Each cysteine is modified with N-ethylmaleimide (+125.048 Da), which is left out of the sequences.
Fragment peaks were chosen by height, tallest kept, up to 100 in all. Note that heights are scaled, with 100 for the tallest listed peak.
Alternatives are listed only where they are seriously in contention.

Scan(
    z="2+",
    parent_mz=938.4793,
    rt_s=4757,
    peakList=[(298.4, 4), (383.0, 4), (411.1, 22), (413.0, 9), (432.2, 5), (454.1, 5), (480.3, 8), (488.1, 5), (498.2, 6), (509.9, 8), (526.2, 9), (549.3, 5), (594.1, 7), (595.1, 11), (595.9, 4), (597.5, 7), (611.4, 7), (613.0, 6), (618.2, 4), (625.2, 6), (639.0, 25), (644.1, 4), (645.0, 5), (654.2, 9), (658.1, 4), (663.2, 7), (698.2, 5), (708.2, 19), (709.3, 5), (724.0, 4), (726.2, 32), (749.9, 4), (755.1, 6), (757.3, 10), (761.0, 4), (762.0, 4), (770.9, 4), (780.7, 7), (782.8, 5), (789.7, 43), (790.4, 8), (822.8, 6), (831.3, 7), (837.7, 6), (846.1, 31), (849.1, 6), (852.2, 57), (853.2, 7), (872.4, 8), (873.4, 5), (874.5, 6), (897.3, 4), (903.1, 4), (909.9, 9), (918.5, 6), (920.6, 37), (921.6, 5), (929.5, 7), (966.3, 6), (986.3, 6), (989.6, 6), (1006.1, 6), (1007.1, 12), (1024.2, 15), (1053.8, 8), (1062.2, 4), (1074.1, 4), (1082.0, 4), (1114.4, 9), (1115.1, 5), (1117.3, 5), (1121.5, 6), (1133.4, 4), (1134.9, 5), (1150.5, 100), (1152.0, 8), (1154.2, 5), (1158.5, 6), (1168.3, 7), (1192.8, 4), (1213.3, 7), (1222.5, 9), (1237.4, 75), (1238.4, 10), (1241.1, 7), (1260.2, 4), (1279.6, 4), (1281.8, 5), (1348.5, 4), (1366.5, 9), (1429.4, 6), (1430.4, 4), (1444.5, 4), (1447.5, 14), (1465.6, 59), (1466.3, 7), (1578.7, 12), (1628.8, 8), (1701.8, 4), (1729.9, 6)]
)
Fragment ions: 383.0 -> a4 | 411.1 -> b4 or y3 | 509.9 -> y4 | 639.0 -> b5 | 654.2 -> y6 | 698.2 -> a6 | 708.2 -> b6-H2O | 709.3 -> b6-H2O iso1 | 726.2 -> b6 | 755.1 -> y7 | 789.7 -> y14++ | 846.1 -> y15++ | 852.2 -> y8 | 853.2 -> y8 iso1 | 966.3 -> y9 | 1024.2 -> b9 | 1121.5 -> b10 | 1133.4 -> y11-NH3 | 1150.5 -> y11 | 1222.5 -> b11 | 1237.4 -> y12 | 1238.4 -> y12 iso1 | 1279.6 -> b12 | 1348.5 -> b13-H2O | 1366.5 -> b13 | 1447.5 -> b14-H2O or y13-H2O | 1465.6 -> y13 or b14 | 1578.7 -> y14
Assignment: ALILCSPSNPTGSVYTK [confident]
Chemical formula: C83H134N20O27S
Explained intensity: 56%
Bond coverage: 10 of 16
Order taken from the database: A1-L2, L4-C5, P7-S8, V14-K17

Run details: The protease here was trypsin. The mass spectrometer used was Orbitrap Fusion Lumos, with CID as the fragmentation method. Fragment tolerance: 0.5 m/z.